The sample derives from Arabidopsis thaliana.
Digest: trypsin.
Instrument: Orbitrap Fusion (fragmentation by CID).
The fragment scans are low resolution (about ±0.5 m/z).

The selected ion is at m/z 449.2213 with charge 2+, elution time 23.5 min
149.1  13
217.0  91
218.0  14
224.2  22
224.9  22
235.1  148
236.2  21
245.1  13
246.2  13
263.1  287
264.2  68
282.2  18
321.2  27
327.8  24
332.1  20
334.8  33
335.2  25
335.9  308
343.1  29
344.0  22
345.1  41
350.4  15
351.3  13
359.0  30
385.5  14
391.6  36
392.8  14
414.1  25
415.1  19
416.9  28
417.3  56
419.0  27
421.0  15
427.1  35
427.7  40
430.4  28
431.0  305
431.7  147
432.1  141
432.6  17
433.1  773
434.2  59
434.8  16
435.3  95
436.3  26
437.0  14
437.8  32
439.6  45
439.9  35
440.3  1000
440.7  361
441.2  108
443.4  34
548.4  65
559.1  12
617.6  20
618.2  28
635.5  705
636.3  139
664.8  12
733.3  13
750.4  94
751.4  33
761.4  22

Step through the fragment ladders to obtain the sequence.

The precursor ion (m/z 449.2213, charge 2+) has a neutral mass of 896.428 Da.

For the y series, read from the C-terminus and start from water plus a proton (19.018):
y 321.2: +302.2 = a gap, not read here
y 435.3: +114.1 = N
y 548.4: +113.1 = L/I
y 635.5: +87.1 = S
y 750.4: +114.9 = D
Last y ion to MH+: 147.0 = F

From a start of one proton (1.007), the b ions read from the N-terminal end:
b2 263.1: +262.1 = tentatively D + F, or D + M(+15.99), or M + M, or V + Y, order unknown
b 751.4: +488.3 = a gap, not read here
Step from the last b ion to MH+ less water: 128.0 = K/Q

Given the precursor mass, the b ion at 751.4 and the y ion at 321.2 break bonds that are 174.2 apart: tentatively S + S

Combined: FDSLN[174.2](K/Q). These steps give only the mass of each gap. L is written for L/I.

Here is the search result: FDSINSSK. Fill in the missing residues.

SS accounts for the 174.2 gap (calc. 174.064).
The whole peptide comes to 896.424 Da, against 896.428 measured.

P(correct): 0.99
Labelled peaks: a2+ (235.1), b2+ (263.1), y3+ (321.2), y4-H2O+ (417.3), y4+ (435.3), y4+ M+1 (436.3), precursor-H2O++ (440.3), y5+ (548.4), y6+ (635.5), y6+ M+1 (636.3), y7+ (750.4), b7+ (751.4)